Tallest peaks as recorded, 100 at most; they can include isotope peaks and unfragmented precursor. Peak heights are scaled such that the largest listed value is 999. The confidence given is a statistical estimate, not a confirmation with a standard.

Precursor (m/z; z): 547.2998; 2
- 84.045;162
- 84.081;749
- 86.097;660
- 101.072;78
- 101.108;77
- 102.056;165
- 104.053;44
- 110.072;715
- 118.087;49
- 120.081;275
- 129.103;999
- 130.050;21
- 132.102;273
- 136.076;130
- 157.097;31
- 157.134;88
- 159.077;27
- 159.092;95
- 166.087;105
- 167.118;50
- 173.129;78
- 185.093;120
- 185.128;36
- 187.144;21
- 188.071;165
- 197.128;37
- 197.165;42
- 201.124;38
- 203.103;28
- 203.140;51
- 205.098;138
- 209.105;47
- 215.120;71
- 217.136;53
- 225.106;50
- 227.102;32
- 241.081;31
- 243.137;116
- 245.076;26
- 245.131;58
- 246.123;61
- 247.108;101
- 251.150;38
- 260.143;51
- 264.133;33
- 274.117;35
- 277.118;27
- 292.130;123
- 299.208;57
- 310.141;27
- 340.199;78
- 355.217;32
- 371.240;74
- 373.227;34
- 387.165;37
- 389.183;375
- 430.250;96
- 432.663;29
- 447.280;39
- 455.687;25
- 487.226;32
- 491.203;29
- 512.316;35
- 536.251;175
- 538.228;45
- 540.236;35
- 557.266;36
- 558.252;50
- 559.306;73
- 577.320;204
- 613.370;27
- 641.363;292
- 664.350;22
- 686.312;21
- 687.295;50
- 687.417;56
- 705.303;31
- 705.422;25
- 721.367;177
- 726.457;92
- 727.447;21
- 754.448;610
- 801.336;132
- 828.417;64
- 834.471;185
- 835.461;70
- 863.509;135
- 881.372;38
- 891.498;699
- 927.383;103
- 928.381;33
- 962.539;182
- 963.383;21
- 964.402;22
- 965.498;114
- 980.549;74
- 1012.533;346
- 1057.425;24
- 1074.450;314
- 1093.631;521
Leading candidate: KMIGKFPSW
Probability: 0.99
Competing matches: none found
Elemental formula: C53H80N12O11S; Theoretical neutral mass: 1092.5790 Da; Precursor mass error: +5.5 ppm; Explained intensity: 27%; Backbone bonds with an ion: 8 of 8; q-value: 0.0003; Species: Homo sapiens; Neutral mass: 1092.585 Da; Stretches of unproven order: none
Marked peaks:
| m/z | ion |
|---|---|
| 84.08 | imm K-NH3 |
| 86.10 | imm L/I |
| 389.18 | y3+ |
| 120.08 | imm F |
| 721.37 | y6+ |
| 536.25 | y4+ |
| 205.10 | y1+ |
| 292.13 | y2+ |
| 965.50 | y8+ |
| 430.25 | b4+ |
| 159.09 | imm W |
| 101.11 | a1+ |
| 299.21 | int. IGK |
| 260.14 | b2+ |
| 104.05 | imm M |
| 274.12 | y2-H2O+ |
| 373.23 | b3+ |
| 355.22 | b3-H2O+ |
| 705.42 | b6+ |
| 664.35 | y5+ |

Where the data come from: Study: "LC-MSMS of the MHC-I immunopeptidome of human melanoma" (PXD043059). The biological source of the sample is Homo sapiens. The spectra come from peptides that were not subjected to protease digestion. The mass spectrometer was orbitrap.